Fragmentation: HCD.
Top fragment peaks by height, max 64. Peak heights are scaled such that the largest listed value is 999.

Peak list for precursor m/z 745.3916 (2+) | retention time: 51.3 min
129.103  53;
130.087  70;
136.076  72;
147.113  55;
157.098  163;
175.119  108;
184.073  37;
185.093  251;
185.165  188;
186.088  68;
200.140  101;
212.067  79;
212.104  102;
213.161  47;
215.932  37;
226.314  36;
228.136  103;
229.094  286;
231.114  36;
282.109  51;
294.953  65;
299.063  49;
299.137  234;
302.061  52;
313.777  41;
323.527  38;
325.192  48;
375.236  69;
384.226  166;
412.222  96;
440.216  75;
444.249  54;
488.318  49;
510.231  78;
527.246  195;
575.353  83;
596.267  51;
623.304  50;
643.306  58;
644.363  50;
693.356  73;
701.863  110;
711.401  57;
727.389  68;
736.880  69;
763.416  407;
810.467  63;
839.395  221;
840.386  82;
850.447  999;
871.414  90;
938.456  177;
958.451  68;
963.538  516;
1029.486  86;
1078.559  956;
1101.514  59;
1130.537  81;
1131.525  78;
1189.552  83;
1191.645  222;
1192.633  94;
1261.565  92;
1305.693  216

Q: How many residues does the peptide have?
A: A total of 14 residues.

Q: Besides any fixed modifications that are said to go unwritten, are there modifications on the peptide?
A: Modifications to report: none.

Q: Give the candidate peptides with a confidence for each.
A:
- SPNLDLSGMSISIR: 0.99

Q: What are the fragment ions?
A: y8 850.447 | y10 1078.559 | y9 963.538 | y7 763.416 | b2 185.093 | b3 299.137 | y11 1191.645 | y12 1305.693 | b5 527.246 | a4 384.226 | a2 157.098 | y1 175.119 | int. NL 228.136 | int. PN 212.104 | int. NL-28 200.140 | b4 412.222 | y5 575.353 | int. PNLD 440.216 | y13-17(2+) 693.356 | precursor-17(2+) 736.880 | y3 375.236 | b3-17 282.109 | b6-17 623.304 | y4 488.318

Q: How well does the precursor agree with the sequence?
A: Expected m/z 745.3876; deviation +5.4 ppm.

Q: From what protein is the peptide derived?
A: NHS-like protein 2 (NHSL2, Q5HYW2), residues 778 to 791.

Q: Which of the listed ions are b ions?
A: b2, b3, b4 and b5.

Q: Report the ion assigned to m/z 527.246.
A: Identity of m/z 527.246: b5 - the first 5 residues (SPNLD), charge 1+.